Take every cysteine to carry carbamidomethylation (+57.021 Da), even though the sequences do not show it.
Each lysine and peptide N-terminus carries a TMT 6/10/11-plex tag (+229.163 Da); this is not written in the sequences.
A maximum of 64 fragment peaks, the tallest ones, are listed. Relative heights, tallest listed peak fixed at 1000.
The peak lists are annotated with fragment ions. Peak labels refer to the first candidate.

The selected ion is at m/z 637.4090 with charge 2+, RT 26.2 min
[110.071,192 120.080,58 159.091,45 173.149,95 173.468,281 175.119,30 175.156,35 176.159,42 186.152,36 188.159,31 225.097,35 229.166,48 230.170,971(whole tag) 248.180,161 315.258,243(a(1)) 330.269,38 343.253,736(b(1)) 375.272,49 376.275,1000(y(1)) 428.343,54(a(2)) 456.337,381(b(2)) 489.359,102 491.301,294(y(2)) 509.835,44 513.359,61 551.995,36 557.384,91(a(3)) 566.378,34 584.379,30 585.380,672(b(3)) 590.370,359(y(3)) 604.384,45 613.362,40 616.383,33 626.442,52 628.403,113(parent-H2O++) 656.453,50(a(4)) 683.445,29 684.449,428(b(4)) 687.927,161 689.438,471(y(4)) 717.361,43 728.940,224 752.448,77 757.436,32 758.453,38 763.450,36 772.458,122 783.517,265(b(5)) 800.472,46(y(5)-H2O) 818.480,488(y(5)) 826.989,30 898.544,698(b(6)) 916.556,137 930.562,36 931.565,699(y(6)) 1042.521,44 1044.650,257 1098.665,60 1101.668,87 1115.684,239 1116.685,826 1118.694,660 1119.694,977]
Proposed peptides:
* LLEVVDK 0.99
Mods: only the fixed ones
Theoretical neutral mass: 1272.8059 Da
Precursor mass error: -1.9 ppm
Backbone bonds with an ion: 6 of 6
Species: Chaetomium thermophilum
Neutral mass: 1272.803 Da
Order taken from the database: none

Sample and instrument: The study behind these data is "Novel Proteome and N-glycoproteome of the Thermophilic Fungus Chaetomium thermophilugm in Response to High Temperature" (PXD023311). This sample is of Thermochaetoides thermophila origin. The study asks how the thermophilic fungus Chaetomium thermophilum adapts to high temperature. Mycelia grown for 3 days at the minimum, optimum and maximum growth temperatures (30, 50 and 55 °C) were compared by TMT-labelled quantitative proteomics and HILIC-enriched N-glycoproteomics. Conditions of this sample: strain: CGMCC 3.17990; material: mycelium; medium: CCM medium; time: 3 days growth; temperature: 30, 50 and 55 °C mixed in one TMT set; fraction: 2. Proteins were digested with trypsin. The instrument in this experiment was Q Exactive Plus; ions were fragmented by HCD.